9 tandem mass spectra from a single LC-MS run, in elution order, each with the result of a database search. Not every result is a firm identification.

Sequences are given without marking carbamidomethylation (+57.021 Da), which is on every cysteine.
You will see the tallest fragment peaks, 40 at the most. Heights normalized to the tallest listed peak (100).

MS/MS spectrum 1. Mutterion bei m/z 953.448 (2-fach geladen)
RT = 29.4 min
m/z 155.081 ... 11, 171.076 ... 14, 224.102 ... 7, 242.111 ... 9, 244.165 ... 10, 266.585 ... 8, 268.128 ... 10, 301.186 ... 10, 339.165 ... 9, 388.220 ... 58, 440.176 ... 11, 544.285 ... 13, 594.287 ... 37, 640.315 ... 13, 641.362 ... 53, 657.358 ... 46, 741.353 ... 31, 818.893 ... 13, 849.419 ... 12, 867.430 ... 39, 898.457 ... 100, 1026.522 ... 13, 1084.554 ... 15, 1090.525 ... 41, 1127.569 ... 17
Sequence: DGPP(+15.99)GPAGNTGAP(+15.99)GSPGVSGPK
Confidence: 0.20
Other candidates: DGPP(+15.99)GPAGNTGAPGSP(+15.99)GVSGPK, 0.20
Positional isomers that this scan does not fully resolve.
Interpreted peaks, taking the likeliest candidate: int(GP) 155.081; int(P(+15.99)G) 171.076; a_3 242.111; y_2 244.165; int(GPP(+15.99)) 268.128; y_3 301.186; int(P(+15.99)GPA) 339.165; y_4 388.220; b_5 440.176; y_7 641.362; y_19^2+ 818.893; y_20^2+ 867.430; y_10 898.457; y_12 1026.522; y_13 1127.569

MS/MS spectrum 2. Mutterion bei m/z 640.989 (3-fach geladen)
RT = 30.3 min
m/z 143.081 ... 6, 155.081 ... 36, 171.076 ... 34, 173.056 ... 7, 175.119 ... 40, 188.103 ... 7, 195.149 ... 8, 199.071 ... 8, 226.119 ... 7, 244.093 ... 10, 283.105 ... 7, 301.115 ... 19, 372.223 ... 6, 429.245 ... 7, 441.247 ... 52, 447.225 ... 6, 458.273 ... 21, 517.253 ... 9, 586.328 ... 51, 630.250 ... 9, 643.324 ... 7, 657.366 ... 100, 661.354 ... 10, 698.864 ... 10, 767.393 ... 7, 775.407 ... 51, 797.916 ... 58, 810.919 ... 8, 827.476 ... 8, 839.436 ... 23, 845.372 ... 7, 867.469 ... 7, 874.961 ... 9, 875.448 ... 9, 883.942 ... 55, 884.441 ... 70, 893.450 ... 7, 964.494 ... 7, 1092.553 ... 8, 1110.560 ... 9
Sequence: GDAGAP(+15.99)GERGPP(+15.99)GLAGAP(+15.99)GLR
Confidence: 0.35
Interpreted peaks: int(P(+15.99)G-CO) 143.081; int(GP) 155.081; int(P(+15.99)G) 171.076; b_2 173.056; y_1 175.119; b_3 244.093; b_4-H2O 283.105; b_4 301.115; y_4-NH3 441.247; y_4 458.273; y_6 586.328; y_7 657.366; y_16^2+ 775.407; y_17^2+ 810.919; y_9 827.476; y_18^2+ 839.436; y_19^2+ 874.961

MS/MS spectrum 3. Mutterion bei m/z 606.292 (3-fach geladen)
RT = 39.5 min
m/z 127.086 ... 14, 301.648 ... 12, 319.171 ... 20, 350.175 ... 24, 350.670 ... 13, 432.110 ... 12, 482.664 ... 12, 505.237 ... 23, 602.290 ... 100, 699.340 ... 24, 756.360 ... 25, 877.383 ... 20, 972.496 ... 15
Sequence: unidentified

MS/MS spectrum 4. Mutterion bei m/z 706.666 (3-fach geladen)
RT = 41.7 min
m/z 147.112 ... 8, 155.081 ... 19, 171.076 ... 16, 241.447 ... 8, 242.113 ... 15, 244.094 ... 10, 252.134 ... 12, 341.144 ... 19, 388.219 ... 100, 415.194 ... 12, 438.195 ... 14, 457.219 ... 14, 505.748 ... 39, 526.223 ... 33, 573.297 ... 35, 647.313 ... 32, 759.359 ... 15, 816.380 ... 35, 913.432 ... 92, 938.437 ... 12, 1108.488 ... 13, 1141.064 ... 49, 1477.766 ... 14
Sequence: GEPGPP(+15.99)GPAGFAGPPGADGQP(+15.99)GAK
Confidence: 0.30
Interpreted peaks: y_1 147.112; int(PG) 155.081; int(P(+15.99)G) 171.076; int(QP(+15.99)) 242.113; int(GAD) 244.094; int(PGP) 252.134; b_4 341.144; y_4 388.219; b_5 438.195; y_10^2+ 457.219; y_11^2+ 505.748; int(PGADGQ) 526.223; y_6 573.297; y_8 759.359; y_9 816.380; y_10 913.432

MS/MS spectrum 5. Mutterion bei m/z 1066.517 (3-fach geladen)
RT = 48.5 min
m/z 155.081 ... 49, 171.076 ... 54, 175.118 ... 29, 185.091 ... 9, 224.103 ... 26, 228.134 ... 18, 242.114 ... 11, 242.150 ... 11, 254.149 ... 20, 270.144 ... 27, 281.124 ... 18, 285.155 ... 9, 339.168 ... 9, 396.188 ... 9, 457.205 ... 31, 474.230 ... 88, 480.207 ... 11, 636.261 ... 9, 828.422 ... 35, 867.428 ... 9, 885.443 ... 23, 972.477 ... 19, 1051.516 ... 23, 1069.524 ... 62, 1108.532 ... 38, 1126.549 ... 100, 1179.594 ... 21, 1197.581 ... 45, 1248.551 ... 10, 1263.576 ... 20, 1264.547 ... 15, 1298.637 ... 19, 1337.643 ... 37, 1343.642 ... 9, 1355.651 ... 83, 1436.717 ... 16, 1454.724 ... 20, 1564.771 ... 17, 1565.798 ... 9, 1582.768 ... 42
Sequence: GPSGPP(+15.99)GPDGNKGEPGVVGAVGTAGPSGPSGLP(+15.99)GER
Confidence: 0.35
Interpreted peaks: b_2 155.081; int(P(+15.99)G) 171.076; y_1 175.118; int(PS) 185.091; b_3-H2O 224.103; int(VGA) 228.134; b_3 242.114; int(PGV) 254.149; b_4-H2O 281.124; y_5-H2O^2+ 285.155; int(PSGP) 339.168; b_5 396.188; y_4-NH3 457.205; y_4 474.230; int(PP(+15.99)GPD) 480.207; y_8 828.422; y_9-H2O 867.428; y_9 885.443; y_10 972.477; y_11-H2O 1051.516; y_11 1069.524; y_12-H2O 1108.532; y_12 1126.549; y_13 1197.581; b_14 1263.576; y_14 1298.637; y_15-H2O 1337.643; y_15 1355.651; y_16-H2O 1436.717; y_16 1454.724; y_18-H2O 1564.771; y_18 1582.768

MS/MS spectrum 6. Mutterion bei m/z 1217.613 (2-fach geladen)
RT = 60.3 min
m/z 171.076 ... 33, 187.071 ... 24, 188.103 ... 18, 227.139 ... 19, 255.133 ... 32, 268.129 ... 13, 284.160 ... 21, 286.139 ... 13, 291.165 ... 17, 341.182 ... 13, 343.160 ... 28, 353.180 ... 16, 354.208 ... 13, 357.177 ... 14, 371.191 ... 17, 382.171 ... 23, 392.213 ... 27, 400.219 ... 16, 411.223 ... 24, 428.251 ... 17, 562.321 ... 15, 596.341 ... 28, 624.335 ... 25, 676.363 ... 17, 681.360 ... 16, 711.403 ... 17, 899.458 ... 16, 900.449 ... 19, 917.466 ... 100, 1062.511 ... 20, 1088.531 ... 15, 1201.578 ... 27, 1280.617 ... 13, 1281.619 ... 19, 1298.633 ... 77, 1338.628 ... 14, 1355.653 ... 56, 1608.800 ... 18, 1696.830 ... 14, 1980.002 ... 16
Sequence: no peptide assigned

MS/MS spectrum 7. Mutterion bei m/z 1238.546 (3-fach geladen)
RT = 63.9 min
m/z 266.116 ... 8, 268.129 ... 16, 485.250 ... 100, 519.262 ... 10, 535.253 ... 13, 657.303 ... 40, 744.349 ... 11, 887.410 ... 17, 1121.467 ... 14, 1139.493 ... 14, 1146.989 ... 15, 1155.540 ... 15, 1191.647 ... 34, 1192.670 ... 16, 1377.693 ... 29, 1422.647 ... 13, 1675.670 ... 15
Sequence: GPQGHQGPAGPP(+15.99)GPP(+15.99)GP(+15.99)PGPPGVSGGGYDFGYDGDFYR
Confidence: 0.10
Other candidates: GPQGHQGPAGP(+15.99)P(+15.99)GPPGPP(+15.99)GPPGVSGGGYDFGYDGDFYR, 0.10; GPQGHQGPAGP(+15.99)P(+15.99)GPPGPPGPP(+15.99)GVSGGGYDFGYDGDFYR, 0.10
Positional isomers that this scan does not fully resolve.
Interpreted peaks, taking the likeliest candidate: b_3-NH3 266.116; int(GPP(+15.99)) 268.129; y_3 485.250; int(PP(+15.99)GPP(+15.99)G) 535.253; y_5 657.303; b_10 887.410; y_9-H2O 1121.467; y_9 1139.493; y_22^2+ 1146.989; y_15 1675.670

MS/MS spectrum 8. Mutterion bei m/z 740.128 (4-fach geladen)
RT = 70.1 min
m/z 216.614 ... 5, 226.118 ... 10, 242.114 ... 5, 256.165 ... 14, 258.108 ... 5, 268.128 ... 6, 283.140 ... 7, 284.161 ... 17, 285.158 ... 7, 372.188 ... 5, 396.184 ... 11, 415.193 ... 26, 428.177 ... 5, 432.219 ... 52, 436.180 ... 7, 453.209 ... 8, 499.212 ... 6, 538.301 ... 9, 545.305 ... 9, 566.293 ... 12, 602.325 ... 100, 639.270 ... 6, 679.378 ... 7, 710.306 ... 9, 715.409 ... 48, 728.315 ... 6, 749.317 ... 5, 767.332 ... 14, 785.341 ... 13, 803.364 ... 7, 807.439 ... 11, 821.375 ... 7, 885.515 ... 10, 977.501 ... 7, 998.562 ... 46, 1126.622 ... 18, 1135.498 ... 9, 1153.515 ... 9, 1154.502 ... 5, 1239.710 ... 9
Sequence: GPSGEAGTAGPP(+15.99)GTP(+15.99)GPQGLLGAP(+15.99)GILGLP(+15.99)GSR
Confidence: 0.35
Interpreted peaks: y_4^2+ 216.614; int(PQ) 226.118; b_3 242.114; int(GEA) 258.108; int(GPP(+15.99)) 268.128; int(GPQ) 283.140; int(P(+15.99)GI) 284.161; int(P(+15.99)GPQ) 396.184; y_4-NH3 415.193; b_5 428.177; y_4 432.219; int(P(+15.99)GPQG) 453.209; b_6 499.212; y_5 545.305; int(P(+15.99)GPQGL) 566.293; y_6 602.325; b_8-H2O 639.270; b_9-H2O 710.306; y_7 715.409; b_9 728.315; b_10-H2O 767.332; b_10 785.341; y_9 885.515; y_10 998.562; y_12 1126.622; b_14-H2O 1135.498; b_14 1153.515; y_13 1239.710

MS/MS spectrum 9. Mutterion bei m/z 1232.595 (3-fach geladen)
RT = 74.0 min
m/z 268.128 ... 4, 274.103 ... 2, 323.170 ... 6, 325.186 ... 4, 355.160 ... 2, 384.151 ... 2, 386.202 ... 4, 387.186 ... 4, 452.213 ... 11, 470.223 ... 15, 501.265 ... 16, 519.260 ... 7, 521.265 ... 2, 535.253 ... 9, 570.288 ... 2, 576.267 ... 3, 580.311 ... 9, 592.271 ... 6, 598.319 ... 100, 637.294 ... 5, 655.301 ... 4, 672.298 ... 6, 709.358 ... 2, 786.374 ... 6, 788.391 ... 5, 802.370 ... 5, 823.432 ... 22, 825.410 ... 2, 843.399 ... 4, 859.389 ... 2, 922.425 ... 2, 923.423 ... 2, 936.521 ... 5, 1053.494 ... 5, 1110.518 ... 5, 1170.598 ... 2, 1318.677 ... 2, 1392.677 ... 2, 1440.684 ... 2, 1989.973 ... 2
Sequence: TGDAGPVGPP(+15.99)GPP(+15.99)GPPGP(+15.99)PGPPSAGFDFSFLPQPPQEK
Confidence: 0.15
Other candidates: TGDAGPVGP(+15.99)PGPP(+15.99)GPPGPP(+15.99)GPPSAGFDFSFLPQPPQEK, 0.15
Positional isomers that this scan does not fully resolve.
Interpreted peaks, taking the likeliest candidate: int(GPP(+15.99)) 268.128; b_3 274.103; int(PQP) 323.170; int(AGPV) 325.186; int(PQE) 355.160; b_5-H2O 384.151; y_3-H2O 386.202; y_3-NH3 387.186; int(PPQE) 452.213; y_4 501.265; int(PP(+15.99)GPPG) 519.260; int(PP(+15.99)GPP(+15.99)G) 535.253; y_5-H2O 580.311; y_5 598.319; b_8-H2O 637.294; b_8 655.301; y_6-NH3 709.358; y_7 823.432; b_11 922.425; b_11 isotope 923.423; y_8 936.521; y_10 1170.598; b_17 1440.684

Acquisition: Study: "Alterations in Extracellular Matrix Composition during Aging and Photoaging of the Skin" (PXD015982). The sample originates from Homo sapiens. Cryo-milled skin was extracted step-wise into a cellular fraction (NaCl/CHAPS), a soluble ECM fraction (chaotrope) and an insoluble ECM fraction (CNBr digest). Each fraction was digested by FASP with trypsin and analysed by nanoLC C18 120-min gradient on an LTQ Orbitrap Velos with top-20 CID. Sample details: material: skin, inner arm (sun-protected); extract: insoluble ECM fraction (CNBr digest). Digestion enzyme: trypsin. Instrument for these spectra: LTQ Orbitrap Velos.